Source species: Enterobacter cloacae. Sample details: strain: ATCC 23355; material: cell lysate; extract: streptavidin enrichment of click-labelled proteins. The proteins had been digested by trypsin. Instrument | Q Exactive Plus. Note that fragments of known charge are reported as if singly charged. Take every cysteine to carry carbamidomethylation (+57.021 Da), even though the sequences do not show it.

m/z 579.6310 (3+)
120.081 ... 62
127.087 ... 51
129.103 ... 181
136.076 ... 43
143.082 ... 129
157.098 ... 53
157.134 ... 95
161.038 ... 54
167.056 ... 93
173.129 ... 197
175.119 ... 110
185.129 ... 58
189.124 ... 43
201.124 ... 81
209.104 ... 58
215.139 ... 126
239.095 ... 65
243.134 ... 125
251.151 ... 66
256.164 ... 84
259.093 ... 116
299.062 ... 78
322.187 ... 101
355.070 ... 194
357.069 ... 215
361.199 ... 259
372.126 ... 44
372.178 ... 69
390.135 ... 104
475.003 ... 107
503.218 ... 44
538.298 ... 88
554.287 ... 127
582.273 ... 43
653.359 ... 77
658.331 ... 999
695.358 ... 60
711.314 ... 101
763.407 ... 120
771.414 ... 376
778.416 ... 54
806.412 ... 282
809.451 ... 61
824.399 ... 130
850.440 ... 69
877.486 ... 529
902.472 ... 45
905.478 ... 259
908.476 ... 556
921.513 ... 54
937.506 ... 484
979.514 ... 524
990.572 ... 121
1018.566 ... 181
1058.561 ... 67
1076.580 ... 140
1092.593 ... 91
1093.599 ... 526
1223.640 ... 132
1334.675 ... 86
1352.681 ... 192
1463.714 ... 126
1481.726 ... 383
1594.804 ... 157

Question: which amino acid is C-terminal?
R = arginine.

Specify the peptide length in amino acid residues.
Residues: 15.

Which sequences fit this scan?
AAIEEMIAHLPAEWR
Probability correct: 99%

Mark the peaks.
175.12: y1, 361.20: y2, 658.33: y5, 771.41: y6, 908.48: y7, 979.51: y8, 1092.59: y9, 1223.64: y10, 1352.68: y11, 1481.73: y12, 1594.80: y13, 143.08: b2, 256.16: b3, 1334.68: y11-H2O, 1463.71: y12-H2O, 157.13: internal-AI-CO, 185.13: internal-AI, 209.10: internal-AH, 215.14: internal-IE-CO, 243.13: internal-IE, 251.15: internal-HL, 259.09: internal-EE, 322.19: internal-IAH, 372.13: internal-EEM-H2O, 372.18: internal-IEE, 390.14: internal-EEM, 503.22: internal-IEEM

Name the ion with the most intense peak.
The ion y5 gives the peak at m/z 658.331; it corresponds to the last 5 residues (PAEWR), charge 1+.